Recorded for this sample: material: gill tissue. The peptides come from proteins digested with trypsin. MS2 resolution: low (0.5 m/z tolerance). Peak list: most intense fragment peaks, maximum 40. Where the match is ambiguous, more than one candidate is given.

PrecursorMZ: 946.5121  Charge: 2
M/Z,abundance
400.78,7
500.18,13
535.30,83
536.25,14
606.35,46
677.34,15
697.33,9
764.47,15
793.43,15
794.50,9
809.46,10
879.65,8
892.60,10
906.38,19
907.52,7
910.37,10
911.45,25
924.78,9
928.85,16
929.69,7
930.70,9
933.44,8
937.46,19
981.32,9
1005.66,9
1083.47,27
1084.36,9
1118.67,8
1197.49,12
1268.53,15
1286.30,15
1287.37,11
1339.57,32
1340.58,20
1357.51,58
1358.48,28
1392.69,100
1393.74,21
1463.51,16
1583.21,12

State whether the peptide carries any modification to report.
No modifications to list.

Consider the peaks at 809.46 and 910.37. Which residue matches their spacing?
Spacing 100.91 -> threonine (T), residue mass 101.05.

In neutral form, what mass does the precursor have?
(m/z − 1.00728) × 2 = 1891.010 Da.

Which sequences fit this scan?
VDTIAPVITAFSAAPGAYK
P(correct): 99%

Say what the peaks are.
500.18 is b(5)+, 535.30 is y(5)+, 536.25 is y(5)+ 13C, 606.35 is y(6)+, 677.34 is y(7)+, 697.33 is y(14)++, 764.47 is y(8)+, 809.46 is b(8)+, 892.60 is b(9)-H2O+, 910.37 is b(9)+, 911.45 is y(9)+, 937.46 is p-H2O++, 981.32 is b(10)+, 1083.47 is y(11)+, 1084.36 is y(11)+ 13C, 1197.49 is b(12)-H2O+, 1268.53 is b(13)-H2O+, 1339.57 is b(14)-H2O+, 1340.58 is b(14)-H2O+ 13C, 1357.51 is b(14)+, 1358.48 is b(14)+ 13C, 1392.69 is y(14)+, 1393.74 is y(14)+ 13C, 1463.51 is y(15)+

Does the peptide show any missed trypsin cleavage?
No.

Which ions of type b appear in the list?
b5, b8, b9, b10 and b14.

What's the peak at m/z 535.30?
m/z 535.30 = y(5)+; the last 5 residues (PGAYK), charge 1+.